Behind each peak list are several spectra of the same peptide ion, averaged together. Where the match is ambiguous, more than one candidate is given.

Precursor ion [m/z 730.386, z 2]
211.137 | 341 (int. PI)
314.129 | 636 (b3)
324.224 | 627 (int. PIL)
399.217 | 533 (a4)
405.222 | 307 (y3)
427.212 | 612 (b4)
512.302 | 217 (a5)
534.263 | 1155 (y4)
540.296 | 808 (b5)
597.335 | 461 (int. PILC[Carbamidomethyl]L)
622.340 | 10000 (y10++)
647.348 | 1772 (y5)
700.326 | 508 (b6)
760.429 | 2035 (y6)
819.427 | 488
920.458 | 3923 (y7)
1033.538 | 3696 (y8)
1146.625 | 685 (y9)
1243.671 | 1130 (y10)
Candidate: SEPILC[Carbamidomethyl]LLEMVR (prob. 99%)
Mods: carbamidomethylation on C6
Formula: C63H110N16O19S2
Theoretical neutral mass: 1458.7575 Da
Cleavages seen: 8 of 11
Residues whose order the peaks leave open: S1-E2, M10-R12

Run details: Organism of origin: Zea mays. Fragmentation: CID.